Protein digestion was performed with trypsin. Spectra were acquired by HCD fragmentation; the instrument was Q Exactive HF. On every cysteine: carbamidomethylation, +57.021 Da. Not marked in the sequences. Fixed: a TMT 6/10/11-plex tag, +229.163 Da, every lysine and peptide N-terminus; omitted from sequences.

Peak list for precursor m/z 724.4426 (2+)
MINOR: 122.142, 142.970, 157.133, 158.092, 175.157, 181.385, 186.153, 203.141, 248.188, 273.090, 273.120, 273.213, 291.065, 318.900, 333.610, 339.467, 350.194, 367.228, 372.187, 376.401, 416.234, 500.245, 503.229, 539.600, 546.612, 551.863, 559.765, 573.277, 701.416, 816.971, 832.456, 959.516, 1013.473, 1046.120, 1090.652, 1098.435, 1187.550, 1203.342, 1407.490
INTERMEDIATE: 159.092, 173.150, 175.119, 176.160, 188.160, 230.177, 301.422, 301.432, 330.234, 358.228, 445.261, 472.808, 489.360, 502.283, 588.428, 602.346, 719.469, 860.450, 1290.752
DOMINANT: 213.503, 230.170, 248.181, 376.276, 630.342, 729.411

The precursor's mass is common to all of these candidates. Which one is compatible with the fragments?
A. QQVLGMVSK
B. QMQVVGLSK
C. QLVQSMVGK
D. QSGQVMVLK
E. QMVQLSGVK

Answer: D (QSGQVMVLK). b and y ion matches: 3 for A, 3 for B, 3 for C, 12 for D and 3 for E.

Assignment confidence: 0.99
Ions assigned:
230.17 cleaved tag
630.34 b4+
376.28 y1+
729.41 b5+
358.23 b1+
860.45 b6+
330.23 a1+
489.36 y2+
588.43 y3+
719.47 y4+
445.26 b2+
602.35 a4+
502.28 b3+
959.52 b7+
1090.65 y8+
273.12 int SGQ
701.42 a5+
372.19 int SGQV
832.46 a6+